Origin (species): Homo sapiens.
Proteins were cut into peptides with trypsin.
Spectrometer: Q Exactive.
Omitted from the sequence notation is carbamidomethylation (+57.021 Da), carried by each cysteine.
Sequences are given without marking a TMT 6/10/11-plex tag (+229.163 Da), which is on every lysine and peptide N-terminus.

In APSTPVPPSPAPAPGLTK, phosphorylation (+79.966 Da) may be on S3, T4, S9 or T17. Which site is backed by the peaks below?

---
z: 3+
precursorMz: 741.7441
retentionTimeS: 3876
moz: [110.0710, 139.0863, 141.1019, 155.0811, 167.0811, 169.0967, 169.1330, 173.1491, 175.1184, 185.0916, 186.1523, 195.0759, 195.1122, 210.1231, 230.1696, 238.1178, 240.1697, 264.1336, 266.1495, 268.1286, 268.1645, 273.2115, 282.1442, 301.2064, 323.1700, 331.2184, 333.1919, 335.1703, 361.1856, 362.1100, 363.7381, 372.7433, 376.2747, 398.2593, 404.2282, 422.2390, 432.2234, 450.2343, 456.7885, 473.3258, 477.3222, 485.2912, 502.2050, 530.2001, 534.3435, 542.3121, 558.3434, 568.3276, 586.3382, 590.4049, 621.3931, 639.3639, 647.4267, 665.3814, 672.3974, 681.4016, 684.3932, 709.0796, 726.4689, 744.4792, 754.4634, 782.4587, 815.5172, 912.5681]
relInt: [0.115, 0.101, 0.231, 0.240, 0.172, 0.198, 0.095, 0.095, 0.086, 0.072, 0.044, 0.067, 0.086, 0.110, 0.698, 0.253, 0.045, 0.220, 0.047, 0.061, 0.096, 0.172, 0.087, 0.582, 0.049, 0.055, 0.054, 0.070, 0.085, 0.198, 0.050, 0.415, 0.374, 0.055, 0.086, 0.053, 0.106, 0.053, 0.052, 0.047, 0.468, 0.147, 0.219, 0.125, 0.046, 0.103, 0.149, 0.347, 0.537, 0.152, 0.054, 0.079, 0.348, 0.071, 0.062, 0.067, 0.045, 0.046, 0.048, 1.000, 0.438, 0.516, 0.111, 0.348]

Take b4 at 586.3382 and b6 at 782.4587: this evidence fits S9 and not T4. There is a fit between b3 at 485.2912, b4 at 586.3382 and b6 at 782.4587 and S9, and none between b3 at 485.2912, b4 at 586.3382 and b6 at 782.4587 and S3. What is seen for y5 2+ at 372.7433, y2 at 477.3222 and y5 at 744.4792 fits S9 and does not fit T17. APSTPVPPS(ph)PAPAPGLTK, modified at S9.

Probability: 0.99
Peak annotations: 376.2747: y1 +K; 477.3222: y2 +T; 590.4049: y3 +L; 647.4267: y4 +G; 744.4792: y5 +P; 372.7433: y5 2+; 815.5172: y6 +A; 912.5681: y7 +P; 456.7885: y7 2+; 301.2064: b1 +A; 398.2593: b2 +P; 485.2912: b3 +S; 586.3382: b4 +T; 782.4587: b6 +PV; 726.4689: y5-H2O; 363.7381: y5-H2O 2+; 672.3974: y12-H3PO4 2+; 568.3276: b4-H2O; 665.3814: b5-H2O; 273.2115: a1; 558.3434: a4; 754.4634: a6; 709.0796: precursor-H3PO4 3+; 141.1019: int(PA-CO); 155.0811: int(PG); 167.0811: int(PS-H2O); 169.0967: int(PA); 185.0916: int(PS); 195.1122: int(PP); 266.1495: int(PAP); 268.1645: int(PGL); 323.1700: int(PAPG); 362.1100: int(PPS(ph)); 530.2001: int(PPS(ph)PA); 230.1696: tag ion